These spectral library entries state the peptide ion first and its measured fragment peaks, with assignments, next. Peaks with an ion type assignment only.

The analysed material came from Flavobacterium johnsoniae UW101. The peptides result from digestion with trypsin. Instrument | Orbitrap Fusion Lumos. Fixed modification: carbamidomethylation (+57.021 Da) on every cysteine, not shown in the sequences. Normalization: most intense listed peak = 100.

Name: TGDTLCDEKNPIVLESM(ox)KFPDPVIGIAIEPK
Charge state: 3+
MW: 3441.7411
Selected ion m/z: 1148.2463
244.16   100 (y2)
1248.71   68 (y12)
1036.63   66 (y10)
355.20   46 (y3-H2O)
1134.47   34 (b10)
274.10   27 (b3)
310.21   27 (internal PIV)
375.15   25 (b4)
727.43   25 (y7)
1116.46   24 (b10-H2O)
557.33   24 (y5)
409.21   24 (internal PDPV)
1395.77   22 (y13)
357.14   21 (b4-H2O)
551.35   21 (internal PVIGIA)
1443.67   20 (b13)
840.51   19 (y8)
1344.60   18 (b12)
579.31   17 (internal PDPVIG)
226.15   17 (y2-H2O)
522.29   16 (internal PDPVI)
197.13   15 (internal PV)
470.22   15 (b5-H2O)
367.23   15 (internal PVIG)
488.23   13 (b5)
763.29   13 (b7)
1020.43   13 (b9)
616.26   13 (b11 2+)
276.14   12 (internal M(ox)K)
363.17   12 (internal SM(ox)K)
480.31   11 (internal PVIGI)
892.33   11 (b8)
235.07   11 (internal SM(ox))
213.09   11 (internal PD)
405.10   11 (internal CDE)
460.24   10 (a5)
486.29   9 (y4)
242.15   9 (internal GIA)
874.32   8 (b8-H2O)
355.23   8 (internal IGIA)
169.13   8 (internal PV-CO)
325.19   8 (internal NPI)
215.14   7 (internal TL)
187.14   7 (internal TL-CO)
373.21   7 (y3)
1231.52   7 (b11)
256.09   7 (b3-H2O)
Reliability: near certain